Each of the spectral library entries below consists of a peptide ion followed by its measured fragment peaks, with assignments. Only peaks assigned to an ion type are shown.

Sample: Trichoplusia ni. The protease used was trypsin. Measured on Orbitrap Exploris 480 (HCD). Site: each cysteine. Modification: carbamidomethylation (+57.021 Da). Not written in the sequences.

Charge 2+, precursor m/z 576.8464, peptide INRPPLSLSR
157.110	43	y1-H2O
158.093	63	y1-NH3
175.120	250	y1
228.136	78	b2
245.126	103	y2-NH3
356.242	66	a3
367.211	38	b3-NH3
384.238	383	b3
385.235	243	y7^2
454.771	51	y8-NH3^2
462.269	32	y4
463.285	55	y8^2
511.796	52	y9-NH3^2
520.306	62	y9^2
567.844	230	precursor-H2O^2
672.409	119	y6
691.430	64	b6
751.452	63	y7-H2O
752.436	75	y7-NH3
760.451	42	b7-H2O
769.462	999	y7
778.462	91	b7
863.554	57	a8
891.547	72	b8
908.542	76	y8-NH3
950.588	74	a9
960.573	32	b9-H2O
978.580	78	b9
1022.581	123	y9-NH3
How sure: 99%

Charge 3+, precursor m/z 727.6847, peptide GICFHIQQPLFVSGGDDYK
120.082	577	imm F
129.103	220	y1-H2O
133.044	78	imm C(cam)
136.077	61	imm Y
143.119	441	a2
147.114	124	y1
171.114	137	b2
183.150	360	internal PL-CO
211.146	210	internal PL
230.079	52	internal GGD
242.152	51	internal IQ
285.137	39	internal FH
310.178	395	y2
345.107	84	internal GGDD
358.215	95	internal PLF
425.207	120	y3
445.168	99	internal CFH
492.744	112	b8^2
507.270	55	internal HIQQ
541.271	148	b9^2
541.771	173	y10-H2O^2
558.255	78	internal ICFH
587.279	68	a5
597.257	67	y5
615.274	163	b5
654.274	312	y6
723.301	105	y7-H2O
741.310	999	y7
840.379	525	y8
856.419	280	b7
956.485	46	a8
967.458	55	b8-NH3
984.478	647	b8
987.449	642	y9
1081.538	62	b9
1082.523	45	y10-H2O
1100.536	79	y10
1194.619	104	b10
1197.589	173	y11
How sure: 99%